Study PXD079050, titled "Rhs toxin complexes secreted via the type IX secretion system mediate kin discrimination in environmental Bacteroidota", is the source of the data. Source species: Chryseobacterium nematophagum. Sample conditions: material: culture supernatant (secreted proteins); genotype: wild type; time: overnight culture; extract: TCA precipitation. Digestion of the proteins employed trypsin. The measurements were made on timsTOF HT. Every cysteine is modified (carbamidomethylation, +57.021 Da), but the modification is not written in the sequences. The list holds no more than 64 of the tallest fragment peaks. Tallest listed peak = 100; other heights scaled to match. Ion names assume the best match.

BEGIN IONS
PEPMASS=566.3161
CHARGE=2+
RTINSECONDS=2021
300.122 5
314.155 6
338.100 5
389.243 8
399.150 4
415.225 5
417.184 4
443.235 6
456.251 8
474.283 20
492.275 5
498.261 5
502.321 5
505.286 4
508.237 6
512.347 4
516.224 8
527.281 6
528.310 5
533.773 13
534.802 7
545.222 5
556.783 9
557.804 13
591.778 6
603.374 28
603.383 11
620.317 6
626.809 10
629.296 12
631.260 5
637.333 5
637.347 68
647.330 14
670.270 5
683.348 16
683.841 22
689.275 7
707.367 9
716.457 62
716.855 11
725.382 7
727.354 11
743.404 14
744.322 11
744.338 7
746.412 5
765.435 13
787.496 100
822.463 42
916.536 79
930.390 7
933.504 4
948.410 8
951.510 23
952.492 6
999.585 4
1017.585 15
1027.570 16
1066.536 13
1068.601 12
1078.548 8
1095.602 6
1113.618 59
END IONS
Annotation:
389.24	y3
502.32	y4
603.37	y5
716.46	y6
787.50	y7
916.54	y8
1017.59	y9
743.40	b7
999.59	y9-H2O
399.15	b4-NH3
725.38	b7-H2O
557.80	parent-NH3++
Ranked matches:
#1 NTEALTIIEK (confidence 0.99)
Monoisotopic mass: 1130.6183 Da
Precursor mass error: -0.6 ppm
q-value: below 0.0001
Precursor neutral mass: 1130.618 Da